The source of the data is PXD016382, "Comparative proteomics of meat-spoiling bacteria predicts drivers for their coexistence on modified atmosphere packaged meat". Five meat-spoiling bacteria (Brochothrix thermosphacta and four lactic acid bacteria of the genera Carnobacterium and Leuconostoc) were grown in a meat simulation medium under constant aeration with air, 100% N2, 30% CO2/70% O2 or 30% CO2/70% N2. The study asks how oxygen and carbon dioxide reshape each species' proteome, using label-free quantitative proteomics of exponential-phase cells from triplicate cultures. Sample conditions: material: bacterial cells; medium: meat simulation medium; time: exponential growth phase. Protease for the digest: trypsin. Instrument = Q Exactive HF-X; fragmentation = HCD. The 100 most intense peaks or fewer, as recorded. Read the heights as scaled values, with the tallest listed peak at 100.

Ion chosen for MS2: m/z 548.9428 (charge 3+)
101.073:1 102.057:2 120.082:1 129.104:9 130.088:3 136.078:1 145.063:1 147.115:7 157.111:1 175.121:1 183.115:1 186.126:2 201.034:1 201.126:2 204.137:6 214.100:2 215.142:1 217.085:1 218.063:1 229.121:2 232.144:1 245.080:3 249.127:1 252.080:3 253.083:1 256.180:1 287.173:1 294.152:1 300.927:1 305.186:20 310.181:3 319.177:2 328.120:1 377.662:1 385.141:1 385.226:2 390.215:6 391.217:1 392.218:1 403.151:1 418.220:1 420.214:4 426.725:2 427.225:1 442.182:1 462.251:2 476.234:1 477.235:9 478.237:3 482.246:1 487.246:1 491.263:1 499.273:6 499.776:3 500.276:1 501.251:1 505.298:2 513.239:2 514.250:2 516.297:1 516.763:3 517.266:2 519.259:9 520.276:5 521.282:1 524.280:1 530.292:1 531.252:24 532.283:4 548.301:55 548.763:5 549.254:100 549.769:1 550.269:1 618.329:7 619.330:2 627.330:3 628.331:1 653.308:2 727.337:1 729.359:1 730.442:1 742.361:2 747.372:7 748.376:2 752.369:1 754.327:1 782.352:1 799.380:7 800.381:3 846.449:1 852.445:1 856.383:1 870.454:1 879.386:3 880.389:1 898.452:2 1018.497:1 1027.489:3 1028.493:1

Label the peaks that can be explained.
[(175.121, "y1"), (232.144, "y2"), (319.177, "y3"), (390.215, "y4"), (519.259, "y5"), (618.329, "y6"), (747.372, "y7"), (846.449, "y8"), (1018.497, "y10"), (256.180, "b2"), (385.226, "b3"), (499.273, "b4"), (627.330, "b5"), (742.361, "b6"), (799.380, "b7"), (898.452, "b8"), (1027.489, "b9"), (514.250, "b9++"), (157.111, "y1-H2O"), (501.251, "y5-H2O"), (729.359, "y7-H2O"), (120.082, "b2-NH3++"), (482.246, "b4-NH3"), (782.352, "b7-NH3"), (727.337, "b14-NH3++"), (870.454, "a8"), (101.073, "imm. Q"), (102.057, "imm. E"), (391.217, "y4 isotope"), (500.276, "b4 isotope"), (619.330, "y6 isotope"), (628.331, "b5 isotope"), (748.376, "y7 isotope"), (800.381, "b7 isotope"), (1028.493, "b9 isotope")]

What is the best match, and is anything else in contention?
RVENQN[Deamidated]GVEVEASGR
Est. probability: 0.99